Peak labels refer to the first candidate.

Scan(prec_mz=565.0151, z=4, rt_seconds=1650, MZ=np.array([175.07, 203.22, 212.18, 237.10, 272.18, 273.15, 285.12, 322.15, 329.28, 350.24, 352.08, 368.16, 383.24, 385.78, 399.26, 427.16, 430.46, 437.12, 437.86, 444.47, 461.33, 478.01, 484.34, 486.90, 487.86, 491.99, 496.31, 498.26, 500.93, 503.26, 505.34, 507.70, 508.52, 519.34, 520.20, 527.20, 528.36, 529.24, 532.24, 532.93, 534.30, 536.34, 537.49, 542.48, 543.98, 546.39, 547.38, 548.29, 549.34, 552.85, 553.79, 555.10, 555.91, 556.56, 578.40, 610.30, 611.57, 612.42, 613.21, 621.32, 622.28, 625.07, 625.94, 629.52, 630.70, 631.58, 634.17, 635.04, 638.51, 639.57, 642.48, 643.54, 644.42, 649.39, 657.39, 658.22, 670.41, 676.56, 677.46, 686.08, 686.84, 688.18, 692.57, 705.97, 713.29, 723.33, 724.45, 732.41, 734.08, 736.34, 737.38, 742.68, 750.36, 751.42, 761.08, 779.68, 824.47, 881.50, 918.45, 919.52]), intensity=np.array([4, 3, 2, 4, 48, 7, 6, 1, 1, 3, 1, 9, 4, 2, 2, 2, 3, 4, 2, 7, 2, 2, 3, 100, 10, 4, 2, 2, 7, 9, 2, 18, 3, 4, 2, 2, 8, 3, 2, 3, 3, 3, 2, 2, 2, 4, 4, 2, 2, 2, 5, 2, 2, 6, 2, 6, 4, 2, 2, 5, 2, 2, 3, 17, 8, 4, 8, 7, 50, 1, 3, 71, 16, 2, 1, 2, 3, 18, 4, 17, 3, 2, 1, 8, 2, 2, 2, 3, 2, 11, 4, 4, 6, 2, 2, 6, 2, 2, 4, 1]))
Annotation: {"175.07": "y(1)", "461.33": "y(4)", "621.32": "y(5)", "736.34": "y(6)", "486.90": "y(8)++", "629.52": "y(11)++", "686.08": "y(12)++", "503.26": "y(13)+++", "676.56": "y(18)+++", "368.16": "b(3)", "750.36": "b(7)", "643.54": "b(12)++", "203.22": "a(2)", "622.28": "y(5) iso1", "737.38": "y(6) iso1", "751.42": "b(7) iso1"}
First choice: MVHGTSHHLGLDVHDC[Carbamidomethyl]SQAR
Estimated confidence: 99%
Other candidates: none in contention
PTMs: carbamidomethylation on C16
Elemental formula: C92H145N33O30S2
Calculated monoisotopic mass: 2256.0277 Da
Error: +1.6 ppm
Explained intensity: 42%
Backbone bonds with an ion: 10 of 19
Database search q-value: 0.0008
Observed mass: 2256.031 Da
Order not fixed by the main ion series: M1-V2, G4-H7, G10-D12, V13-H14, S17-A19

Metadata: The sample was prepared from Cutibacterium granulosum DSM 20700. Proteins were subjected to digestion with trypsin. Peptides were fragmented with CID and the spectra were recorded on Orbitrap Fusion Lumos. The fragment scans are low resolution (about ±0.5 m/z).